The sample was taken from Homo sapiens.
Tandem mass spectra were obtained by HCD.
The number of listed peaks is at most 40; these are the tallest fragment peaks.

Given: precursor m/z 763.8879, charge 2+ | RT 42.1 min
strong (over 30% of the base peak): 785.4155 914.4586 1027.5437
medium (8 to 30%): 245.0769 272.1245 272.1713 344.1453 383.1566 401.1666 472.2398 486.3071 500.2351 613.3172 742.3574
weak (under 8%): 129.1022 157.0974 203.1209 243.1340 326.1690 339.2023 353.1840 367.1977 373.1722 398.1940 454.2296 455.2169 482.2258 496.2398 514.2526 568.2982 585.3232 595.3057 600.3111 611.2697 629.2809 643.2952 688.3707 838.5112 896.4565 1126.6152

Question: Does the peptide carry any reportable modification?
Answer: The answer is no.

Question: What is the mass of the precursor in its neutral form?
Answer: Computed: 1525.761 Da. Method: (m/z − 1.00728) × 2.

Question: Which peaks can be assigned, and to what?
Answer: 129.1022 is a2; 157.0974 is b2; 243.1340 is internal-IE; 245.0769 is internal-DE; 272.1245 is b3; 272.1713 is y2; 344.1453 is internal-VDE; 373.1722 is a4; 383.1566 is b4-H2O; 401.1666 is b4; 472.2398 is a5; 482.2258 is b5-H2O; 486.3071 is y4; 500.2351 is b5; 514.2526 is internal-PSDTL; 585.3232 is a6; 595.3057 is b6-H2O; 613.3172 is b6; 742.3574 is b7; 785.4155 is y7; 896.4565 is y8-H2O; 914.4586 is y8; 1027.5437 is y9; 1126.6152 is y10

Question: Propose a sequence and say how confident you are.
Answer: {"GVDEVIEPSDTLPR": 0.99}

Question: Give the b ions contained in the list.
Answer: b2, b3, b4, b5, b6 and b7.

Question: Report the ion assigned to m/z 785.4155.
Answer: The ion y7 gives the peak at m/z 785.4155; it corresponds to the last 7 residues (PSDTLPR), charge 1+.

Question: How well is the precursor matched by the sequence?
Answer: Calculated m/z 763.8885 implies an error of -0.8 ppm.